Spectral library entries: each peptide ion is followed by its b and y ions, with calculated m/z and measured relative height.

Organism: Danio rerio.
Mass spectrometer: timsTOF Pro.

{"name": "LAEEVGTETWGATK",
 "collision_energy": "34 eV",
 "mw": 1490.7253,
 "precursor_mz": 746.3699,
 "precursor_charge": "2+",
 "peakList": [[185.128,56,"b2"],[248.160,59,"y2"],[314.171,95,"b3"],[319.198,12,"y3"],[376.219,71,"y4"],[443.214,71,"b4"],[542.282,100,"b5"],[562.298,47,"y5"],[599.304,48,"b6"],[663.346,87,"y6"],[700.351,24,"b7"],[792.389,42,"y7"],[829.394,35,"b8"],[893.436,34,"y8"],[930.441,44,"b9"],[950.458,36,"y9"],[1049.526,13,"y10"],[1178.569,25,"y11"],[1307.611,12,"y12"]]}

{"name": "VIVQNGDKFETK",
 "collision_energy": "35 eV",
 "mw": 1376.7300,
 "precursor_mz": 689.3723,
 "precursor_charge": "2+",
 "peakList": [[213.160,43,"b2"],[248.160,100,"y2"],[312.228,27,"b3"],[377.203,61,"y3"],[440.287,22,"b4"],[524.271,63,"y4"],[554.330,50,"b5"],[652.366,60,"y5"],[767.393,8,"y6"],[824.415,8,"y7"],[854.473,18,"b8"],[938.458,52,"y8"],[1001.541,38,"b9"],[1066.516,38,"y9"],[1130.584,12,"b10"],[1165.585,8,"y10"]]}

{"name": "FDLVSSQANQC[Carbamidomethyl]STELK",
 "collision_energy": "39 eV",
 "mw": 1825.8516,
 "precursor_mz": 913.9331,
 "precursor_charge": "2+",
 "peakList": [[260.197,57,"y2"],[263.103,89,"b2"],[376.187,100,"b3"],[475.255,31,"b4"],[490.287,13,"y4"],[562.287,30,"b5"],[577.319,53,"y5"],[649.319,13,"b6"],[737.350,47,"y6"],[777.378,59,"b7"],[848.415,30,"b8"],[865.408,36,"y7"],[962.458,14,"b9"],[979.451,16,"y8"],[1050.488,13,"y9"],[1178.547,13,"y10"],[1250.547,13,"b11"],[1265.579,79,"y11"],[1352.611,26,"y12"]]}

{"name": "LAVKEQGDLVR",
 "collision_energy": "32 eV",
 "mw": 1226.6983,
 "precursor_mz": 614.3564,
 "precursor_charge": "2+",
 "peakList": [[284.197,8,"b3"],[387.271,41,"y3"],[412.292,14,"b4"],[502.298,29,"y4"],[541.334,45,"b5"],[559.320,45,"y5"],[669.393,15,"b6"],[687.378,94,"y6"],[726.414,8,"b7"],[816.421,100,"y7"],[841.441,19,"b8"],[944.516,43,"y8"],[954.525,4,"b9"],[1043.584,32,"y9"],[1053.594,3,"b10"],[1114.621,14,"y10"]]}

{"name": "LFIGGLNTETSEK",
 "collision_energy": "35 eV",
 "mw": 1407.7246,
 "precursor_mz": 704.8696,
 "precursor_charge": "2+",
 "peakList": [[261.160,89,"b2"],[276.155,52,"y2"],[363.187,63,"y3"],[374.244,62,"b3"],[431.265,52,"b4"],[464.235,92,"y4"],[488.287,73,"b5"],[593.278,33,"y5"],[601.371,38,"b6"],[694.325,49,"y6"],[715.414,38,"b7"],[808.368,60,"y7"],[921.452,100,"y8"],[945.504,30,"b9"],[978.474,97,"y9"],[1035.495,67,"y10"],[1148.579,67,"y11"]]}

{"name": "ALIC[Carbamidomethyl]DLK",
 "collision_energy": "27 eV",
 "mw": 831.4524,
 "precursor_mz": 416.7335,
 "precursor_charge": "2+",
 "peakList": [[260.197,53,"y2"],[298.213,17,"b3"],[375.224,24,"y3"],[535.254,100,"y4"],[573.270,8,"b5"],[648.339,65,"y5"],[761.423,9,"y6"]]}

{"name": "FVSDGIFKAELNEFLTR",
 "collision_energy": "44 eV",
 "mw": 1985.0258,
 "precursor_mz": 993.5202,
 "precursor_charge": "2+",
 "peakList": [[536.319,79,"y4"],[619.309,100,"b6"],[766.377,88,"b7"],[965.509,56,"b9"],[1092.568,91,"y9"],[1220.663,49,"y10"]]}

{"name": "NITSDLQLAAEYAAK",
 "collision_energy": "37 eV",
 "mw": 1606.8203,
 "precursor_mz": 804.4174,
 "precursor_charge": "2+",
 "peakList": [[218.150,11,"y2"],[228.134,48,"b2"],[289.187,39,"y3"],[329.182,86,"b3"],[416.214,65,"b4"],[452.250,51,"y4"],[531.241,61,"b5"],[581.293,46,"y5"],[644.325,38,"b6"],[652.330,22,"y6"],[723.367,34,"y7"],[772.384,31,"b7"],[836.451,40,"y8"],[885.468,31,"b8"],[956.505,13,"b9"],[964.510,56,"y9"],[1077.594,13,"y10"],[1192.621,100,"y11"],[1279.653,13,"y12"]]}

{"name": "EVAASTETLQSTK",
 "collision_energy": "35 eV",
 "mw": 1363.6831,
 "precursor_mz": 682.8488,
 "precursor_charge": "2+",
 "peakList": [[229.118,23,"b2"],[248.160,28,"y2"],[300.155,100,"b3"],[335.193,52,"y3"],[371.193,15,"b4"],[458.225,14,"b5"],[463.251,36,"y4"],[559.272,15,"b6"],[576.335,30,"y5"],[677.383,59,"y6"],[789.362,6,"b8"],[806.425,42,"y7"],[907.473,14,"y8"],[994.505,25,"y9"],[1065.542,26,"y10"],[1136.579,29,"y11"]]}

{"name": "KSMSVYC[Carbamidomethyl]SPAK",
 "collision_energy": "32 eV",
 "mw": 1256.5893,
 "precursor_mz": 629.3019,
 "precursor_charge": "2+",
 "peakList": [[315.203,72,"y3"],[347.175,47,"b3"],[402.235,77,"y4"],[434.207,38,"b4"],[533.275,100,"b5"],[562.265,88,"y5"],[696.339,30,"b6"],[725.329,77,"y6"],[824.397,64,"y7"],[856.369,30,"b7"],[911.429,68,"y8"],[943.401,52,"b8"],[1040.454,12,"b9"],[1042.470,98,"y9"],[1111.491,72,"b10"],[1129.502,85,"y10"]]}

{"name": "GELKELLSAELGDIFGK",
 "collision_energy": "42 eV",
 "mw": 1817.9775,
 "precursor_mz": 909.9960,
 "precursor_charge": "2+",
 "peakList": [[187.071,8,"b2"],[300.155,70,"b3"],[351.203,84,"y3"],[428.250,94,"b4"],[464.287,50,"y4"],[557.293,100,"b5"],[579.314,44,"y5"],[636.335,52,"y6"],[670.377,59,"b6"],[749.419,51,"y7"],[783.461,9,"b7"],[870.493,62,"b8"],[878.462,82,"y8"],[941.530,45,"b9"],[949.499,43,"y9"],[1036.531,38,"y10"],[1070.573,9,"b10"],[1149.615,22,"y11"],[1183.657,25,"b11"],[1262.699,8,"y12"],[1355.705,21,"b13"]]}